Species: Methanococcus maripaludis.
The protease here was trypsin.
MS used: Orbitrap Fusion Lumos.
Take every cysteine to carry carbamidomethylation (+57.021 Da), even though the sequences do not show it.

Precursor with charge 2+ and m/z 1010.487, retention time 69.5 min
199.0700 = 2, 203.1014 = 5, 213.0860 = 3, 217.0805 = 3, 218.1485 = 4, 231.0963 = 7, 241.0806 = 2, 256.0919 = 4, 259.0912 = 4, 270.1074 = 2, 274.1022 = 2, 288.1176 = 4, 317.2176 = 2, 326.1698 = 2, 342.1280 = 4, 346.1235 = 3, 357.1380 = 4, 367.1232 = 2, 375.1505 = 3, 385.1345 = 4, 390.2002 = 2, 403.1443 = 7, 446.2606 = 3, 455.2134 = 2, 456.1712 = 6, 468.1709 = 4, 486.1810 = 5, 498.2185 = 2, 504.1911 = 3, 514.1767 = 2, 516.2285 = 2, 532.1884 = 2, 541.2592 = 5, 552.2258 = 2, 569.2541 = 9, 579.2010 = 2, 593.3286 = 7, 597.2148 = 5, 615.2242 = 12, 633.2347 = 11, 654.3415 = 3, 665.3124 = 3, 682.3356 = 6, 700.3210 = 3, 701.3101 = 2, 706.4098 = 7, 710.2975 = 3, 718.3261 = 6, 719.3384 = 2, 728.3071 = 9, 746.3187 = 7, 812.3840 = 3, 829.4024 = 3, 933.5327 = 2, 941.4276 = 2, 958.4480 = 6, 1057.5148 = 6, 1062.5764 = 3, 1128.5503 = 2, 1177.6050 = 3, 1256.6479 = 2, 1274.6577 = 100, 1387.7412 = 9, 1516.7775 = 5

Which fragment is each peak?
199.0700 (SE-H2O internal), 203.1014 (a2), 213.0860 (b2-H2O), 217.0805 (SE internal), 218.1485 (y2), 231.0963 (b2), 241.0806 (EE-H2O internal), 256.0919 (EGS-H2O internal), 259.0912 (EE internal), 270.1074 (b3-H2O), 274.1022 (EGS internal), 288.1176 (b3), 317.2176 (y3), 326.1698 (IPD internal), 342.1280 (PDE internal), 346.1235 (SEE internal), 357.1380 (b4-H2O), 375.1505 (b4), 390.2002 (LFE internal), 403.1443 (EGSE internal), 446.2606 (y4), 455.2134 (EIPD internal), 456.1712 (PDEN internal), 486.1810 (b5-H2O), 504.1911 (b5), 569.2541 (PDENI internal), 593.3286 (y5), 615.2242 (b6-H2O), 633.2347 (b6), 682.3356 (PDENIL internal), 706.4098 (y6), 718.3261 (a7), 728.3071 (b7-H2O), 746.3187 (b7), 933.5327 (y8), 1062.5764 (y9), 1177.6050 (y10), 1256.6479 (y11-H2O), 1274.6577 (y11), 1387.7412 (y12), 1516.7775 (y13)

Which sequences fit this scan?
TEGSEEIPDENILFEVAK [secure, 99%]

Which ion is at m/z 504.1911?
m/z 504.1911 is b5: the first 5 residues (TEGSE), charge 1+.

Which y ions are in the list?
y2, y3, y4, y5, y6, y8, y9, y10, y11, y12 and y13.

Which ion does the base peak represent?
The signal at m/z 1274.6577 corresponds to y11, namely the last 11 residues (PDENILFEVAK), charge 1+.